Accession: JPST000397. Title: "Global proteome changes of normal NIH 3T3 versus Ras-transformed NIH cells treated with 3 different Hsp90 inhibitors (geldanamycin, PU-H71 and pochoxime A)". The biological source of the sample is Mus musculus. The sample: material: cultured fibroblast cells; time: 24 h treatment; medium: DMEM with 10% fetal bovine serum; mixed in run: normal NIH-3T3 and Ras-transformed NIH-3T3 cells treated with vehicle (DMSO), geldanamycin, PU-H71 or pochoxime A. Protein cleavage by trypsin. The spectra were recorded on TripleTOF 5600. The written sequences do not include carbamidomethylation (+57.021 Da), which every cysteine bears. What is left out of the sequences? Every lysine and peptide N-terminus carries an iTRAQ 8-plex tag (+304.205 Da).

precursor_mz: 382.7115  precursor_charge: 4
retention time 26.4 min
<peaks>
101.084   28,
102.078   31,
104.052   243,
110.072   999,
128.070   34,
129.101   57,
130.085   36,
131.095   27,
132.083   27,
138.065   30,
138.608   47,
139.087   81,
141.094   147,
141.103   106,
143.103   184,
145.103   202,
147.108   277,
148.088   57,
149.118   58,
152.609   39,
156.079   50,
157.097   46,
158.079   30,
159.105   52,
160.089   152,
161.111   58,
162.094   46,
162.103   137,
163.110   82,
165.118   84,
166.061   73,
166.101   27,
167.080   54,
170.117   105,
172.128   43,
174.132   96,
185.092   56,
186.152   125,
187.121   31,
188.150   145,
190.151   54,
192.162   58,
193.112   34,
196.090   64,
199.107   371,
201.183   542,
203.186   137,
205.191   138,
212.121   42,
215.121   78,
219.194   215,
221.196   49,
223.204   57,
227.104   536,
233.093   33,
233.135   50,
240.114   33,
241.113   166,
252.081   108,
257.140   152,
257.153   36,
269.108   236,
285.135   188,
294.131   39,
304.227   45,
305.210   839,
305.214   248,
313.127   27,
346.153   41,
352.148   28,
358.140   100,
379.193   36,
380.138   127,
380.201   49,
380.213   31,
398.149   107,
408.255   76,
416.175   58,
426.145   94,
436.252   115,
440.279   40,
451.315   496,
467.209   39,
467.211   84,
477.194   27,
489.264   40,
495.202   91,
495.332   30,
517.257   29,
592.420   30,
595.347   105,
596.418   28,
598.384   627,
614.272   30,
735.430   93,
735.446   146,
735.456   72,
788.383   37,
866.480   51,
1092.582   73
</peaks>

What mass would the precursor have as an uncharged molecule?
Multiplying (m/z − 1.00728) by 4 gives a neutral mass of 1526.817 Da.

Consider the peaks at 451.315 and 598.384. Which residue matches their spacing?
For a gap of 147.069, the match is phenylalanine (F), with residue mass 147.068.

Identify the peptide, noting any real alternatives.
{"MPEMHFK": 0.99}

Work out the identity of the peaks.
104.052	M immonium
110.072	H immonium
305.210	whole tag
358.140	internal-PEM
380.138	internal-EMH-H2O
398.149	internal-EMH
408.255	a1
416.175	internal-MHF
436.252	b1
451.315	y1
489.264	y5-H2O^2
495.202	internal-PEMH
598.384	y2
735.446	y3
866.480	y4
1092.582	y6